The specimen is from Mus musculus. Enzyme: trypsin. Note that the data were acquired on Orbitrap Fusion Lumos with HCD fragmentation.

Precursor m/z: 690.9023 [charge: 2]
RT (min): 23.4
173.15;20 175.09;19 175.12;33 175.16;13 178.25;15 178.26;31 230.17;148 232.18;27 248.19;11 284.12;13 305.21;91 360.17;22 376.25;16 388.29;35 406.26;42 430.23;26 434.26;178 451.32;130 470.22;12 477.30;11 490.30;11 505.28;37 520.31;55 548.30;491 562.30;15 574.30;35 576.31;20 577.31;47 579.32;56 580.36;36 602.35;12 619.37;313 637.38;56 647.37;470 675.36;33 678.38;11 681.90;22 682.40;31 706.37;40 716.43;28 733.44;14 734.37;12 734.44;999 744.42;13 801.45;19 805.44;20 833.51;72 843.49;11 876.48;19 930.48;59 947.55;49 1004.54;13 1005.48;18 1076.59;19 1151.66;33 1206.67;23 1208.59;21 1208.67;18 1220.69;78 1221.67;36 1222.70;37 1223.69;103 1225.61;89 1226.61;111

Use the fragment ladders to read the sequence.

In neutral form, the 2+ precursor at m/z 690.9023 has a mass of 1379.790 Da.

For the y series, read from the C-terminus and start from water plus a proton (19.018):
y1 451.32: +432.30 = K(+304.21)
y2 580.36: +129.04 = E
y3 637.38: +57.02 = G
y4 734.44: +97.06 = P
y5 833.51: +99.07 = V
y6 947.55: +114.04 = N
Final y -> MH+: 433.25 = E with the terminal +304.21

With a proton (1.007) as the starting point, the b ladder from the N-terminus reads:
b1 434.26: +433.25 = E with the terminal +304.21
b2 548.30: +114.04 = N
b3 647.37: +99.07 = V
b4 744.42: +97.05 = P
b5 801.45: +57.03 = G
b6 930.48: +129.03 = E
Step from the final b ion to the whole peptide (MH+ - H2O): 432.31 = K(+304.21)

[TMTpro]-ENVPGEK[TMTpro] matches; calculated mass 1379.791 Da.

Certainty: very strong
Identified fragments: 734.44 is y4, 548.30 is b2, 647.37 is b3, 619.37 is a3, 434.26 is b1, 451.32 is y1, 305.21 is tag ion, 833.51 is y5, 930.48 is b6, 637.38 is y3, 520.31 is a2, 947.55 is y6, 406.26 is a1, 580.36 is y2, 682.40 is p-NH3^2+, 716.43 is y4-H2O, 681.90 is p-H2O^2+, 801.45 is b5, 284.12 is int PGE, 744.42 is b4